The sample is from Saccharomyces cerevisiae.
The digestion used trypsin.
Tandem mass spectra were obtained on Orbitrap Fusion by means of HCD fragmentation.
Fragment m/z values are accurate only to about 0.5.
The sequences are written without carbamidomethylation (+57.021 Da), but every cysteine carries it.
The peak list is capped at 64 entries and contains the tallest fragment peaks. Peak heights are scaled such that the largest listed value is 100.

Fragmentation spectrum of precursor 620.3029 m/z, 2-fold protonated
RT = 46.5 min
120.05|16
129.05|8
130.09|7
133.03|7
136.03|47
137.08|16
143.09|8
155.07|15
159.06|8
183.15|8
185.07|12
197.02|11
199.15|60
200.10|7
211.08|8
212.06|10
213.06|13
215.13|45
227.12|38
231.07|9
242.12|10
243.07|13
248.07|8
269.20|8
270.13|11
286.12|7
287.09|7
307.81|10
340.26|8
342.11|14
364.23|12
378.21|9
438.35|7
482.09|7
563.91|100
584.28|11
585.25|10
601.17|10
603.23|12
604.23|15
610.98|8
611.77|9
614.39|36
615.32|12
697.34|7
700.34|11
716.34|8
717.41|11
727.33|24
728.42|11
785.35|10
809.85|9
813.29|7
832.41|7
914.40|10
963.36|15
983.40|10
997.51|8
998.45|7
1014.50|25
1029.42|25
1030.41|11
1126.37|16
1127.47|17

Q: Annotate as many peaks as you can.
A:
y1 +K(+8)	155.07
y2 +D	270.13
y6	785.35
y7 +E	914.40
y8 +D	1029.42
y9 +P	1126.37
y9^2+	563.91
b2 +IP	211.08
a2	183.15
a7	813.29
Imm-W	159.06
y8 iso1	1030.41

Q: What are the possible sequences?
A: IPDESLWEDK(+8) [secure]

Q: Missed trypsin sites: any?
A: Zero.

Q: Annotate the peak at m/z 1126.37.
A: Peak m/z 1126.37 -> y9: the last 9 residues (PDESLWEDK), charge 1+.

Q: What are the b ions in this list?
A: b2.

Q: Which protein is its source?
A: Phosphoserine aminotransferase (SER1, P33330), residues 145 to 154.